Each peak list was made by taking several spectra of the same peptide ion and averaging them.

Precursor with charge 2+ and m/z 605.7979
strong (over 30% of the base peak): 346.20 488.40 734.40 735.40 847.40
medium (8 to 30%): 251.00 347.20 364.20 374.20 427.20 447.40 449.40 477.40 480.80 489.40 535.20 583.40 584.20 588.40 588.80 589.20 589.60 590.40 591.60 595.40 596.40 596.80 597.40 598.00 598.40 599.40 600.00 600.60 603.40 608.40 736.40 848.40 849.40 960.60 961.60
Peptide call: YSIIMDNGAAR
Probability correct: 99%
Other possibilities: none in contention
Modified residues: none | Monoisotopic mass: 1209.5812 Da | Backbone bonds with an ion: 6 of 10
Peaks accounted for: [(346.20, "b3-H2O"), (364.20, "b3"), (374.20, "y4"), (449.40, "a4"), (477.40, "b4"), (480.80, "y9^2"), (488.40, "y5"), (489.40, "y5 iso1"), (590.40, "b5-H2O"), (596.80, "parent-H2O^2"), (603.40, "y6"), (608.40, "b5"), (734.40, "y7"), (735.40, "y7 iso1"), (847.40, "y8"), (848.40, "y8 iso1"), (960.60, "y9"), (961.60, "y9 iso1")]

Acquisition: Biological source: Danio rerio. Fragmentation type: CID. Expect fragment mass errors of up to 0.5 m/z.